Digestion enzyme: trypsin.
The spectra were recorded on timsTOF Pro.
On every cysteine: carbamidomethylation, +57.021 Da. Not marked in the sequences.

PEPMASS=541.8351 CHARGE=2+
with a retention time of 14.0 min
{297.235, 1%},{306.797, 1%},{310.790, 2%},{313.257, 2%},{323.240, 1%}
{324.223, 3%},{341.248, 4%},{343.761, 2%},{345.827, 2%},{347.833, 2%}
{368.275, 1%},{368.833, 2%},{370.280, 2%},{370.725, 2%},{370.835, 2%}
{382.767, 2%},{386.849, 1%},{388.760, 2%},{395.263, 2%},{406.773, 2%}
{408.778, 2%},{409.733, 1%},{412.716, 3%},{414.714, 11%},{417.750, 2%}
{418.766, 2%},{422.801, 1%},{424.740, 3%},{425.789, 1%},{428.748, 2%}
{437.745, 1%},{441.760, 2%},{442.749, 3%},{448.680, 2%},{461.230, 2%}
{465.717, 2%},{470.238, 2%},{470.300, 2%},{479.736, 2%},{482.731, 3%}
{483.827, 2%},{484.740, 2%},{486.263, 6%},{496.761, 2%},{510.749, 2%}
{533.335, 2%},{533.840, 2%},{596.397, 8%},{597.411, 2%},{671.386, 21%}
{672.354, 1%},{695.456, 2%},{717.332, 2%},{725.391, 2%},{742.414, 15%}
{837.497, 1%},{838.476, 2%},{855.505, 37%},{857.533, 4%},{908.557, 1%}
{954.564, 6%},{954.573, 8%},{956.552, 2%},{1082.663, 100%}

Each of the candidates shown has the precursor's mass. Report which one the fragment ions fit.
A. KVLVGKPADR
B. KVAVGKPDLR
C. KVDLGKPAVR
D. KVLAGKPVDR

Answer: D, KVLAGKPVDR. Matched b and y ions per candidate: 5 for A, 3 for B, 3 for C and 8 for D.

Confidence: 0.99
Peaks accounted for: 313.257 [a3]; 323.240 [b3-H2O]; 324.223 [b3-NH3]; 341.248 [b3]; 388.760 [b8-NH3++]; 395.263 [b4-NH3]; 486.263 [y4]; 597.411 [b6]; 671.386 [y6]; 725.391 [y7-NH3]; 742.414 [y7]; 837.497 [y8-H2O]; 838.476 [y8-NH3]; 855.505 [y8]; 908.557 [b9]; 954.573 [y9]; 1082.663 [p]